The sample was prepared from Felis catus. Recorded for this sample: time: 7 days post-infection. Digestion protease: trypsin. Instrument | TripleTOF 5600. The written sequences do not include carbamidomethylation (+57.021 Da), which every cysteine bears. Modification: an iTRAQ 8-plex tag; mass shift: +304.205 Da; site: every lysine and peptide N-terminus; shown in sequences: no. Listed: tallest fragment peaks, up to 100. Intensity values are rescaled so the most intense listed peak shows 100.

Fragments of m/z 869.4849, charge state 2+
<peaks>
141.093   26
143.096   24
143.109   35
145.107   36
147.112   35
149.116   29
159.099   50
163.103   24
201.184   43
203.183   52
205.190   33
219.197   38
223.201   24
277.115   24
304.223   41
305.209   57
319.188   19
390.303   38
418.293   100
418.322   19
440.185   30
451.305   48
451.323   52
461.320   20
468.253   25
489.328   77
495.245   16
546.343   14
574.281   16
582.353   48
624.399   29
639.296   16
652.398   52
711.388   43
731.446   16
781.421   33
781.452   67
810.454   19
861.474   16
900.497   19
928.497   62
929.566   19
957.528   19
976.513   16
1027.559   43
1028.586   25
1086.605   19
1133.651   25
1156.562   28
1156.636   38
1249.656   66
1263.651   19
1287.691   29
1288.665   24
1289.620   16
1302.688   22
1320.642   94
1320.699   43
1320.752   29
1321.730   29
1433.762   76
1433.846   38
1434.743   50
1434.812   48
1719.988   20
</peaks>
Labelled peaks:
451.32: y1
582.35: y2
711.39: y3
810.45: y4
957.53: y5
1249.66: y7
1320.70: y8
418.29: b1
489.33: b2
652.40: b3
781.45: b4
928.50: b5
1027.56: b6
1156.64: b7
1302.69: y8-H2O
390.30: a1
624.40: a3
305.21: cleaved tag
Best candidate: IAYEFVEMK 0.99
Modifications: only the fixed ones
Formula: C67[13C]14H128N16[15N]2O21S
Precursor error: -4.6 ppm
Share of listed intensity explained: 38%
Bond coverage: 8 of 8
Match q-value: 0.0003
Protein match: adenosine deaminase (ADA, A0ABI7YGA6)
Species: Felis catus
Order not shown by the fragments: none